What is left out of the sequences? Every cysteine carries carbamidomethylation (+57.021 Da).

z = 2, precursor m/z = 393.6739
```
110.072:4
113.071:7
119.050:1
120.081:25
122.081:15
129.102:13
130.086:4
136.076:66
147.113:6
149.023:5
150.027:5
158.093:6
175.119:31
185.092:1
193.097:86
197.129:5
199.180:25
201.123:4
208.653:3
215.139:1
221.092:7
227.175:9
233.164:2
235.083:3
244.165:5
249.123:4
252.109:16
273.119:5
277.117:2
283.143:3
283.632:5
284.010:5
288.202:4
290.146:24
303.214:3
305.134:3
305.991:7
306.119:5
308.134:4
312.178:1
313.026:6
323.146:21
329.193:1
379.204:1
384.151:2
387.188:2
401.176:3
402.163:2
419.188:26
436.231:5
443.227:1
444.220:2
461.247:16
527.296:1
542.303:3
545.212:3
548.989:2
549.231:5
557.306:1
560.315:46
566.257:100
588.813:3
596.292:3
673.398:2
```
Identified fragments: 175.119 -> y1 +R; 290.146 -> y2 +D; 419.188 -> y3 +E; 566.257 -> y4 +F; 283.632 -> y4++; 221.092 -> b2 +GY; 158.093 -> y1-NH3; 273.119 -> y2-NH3; 401.176 -> y3-H2O; 402.163 -> y3-NH3; 549.231 -> y4-NH3; 193.097 -> a2; 249.123 -> internal-FE-CO; 277.117 -> internal-FE; 120.081 -> immonium F; 136.076 -> immonium Y
Peptide candidates: {"GYFEDR": "90%"}
Explained intensity: 58%; Protein's organism: Homo sapiens; Measured neutral mass: 785.333 Da

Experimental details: Taxonomy: Homo sapiens. The proteins underwent trypsin digestion. Ion dissociation was performed by HCD.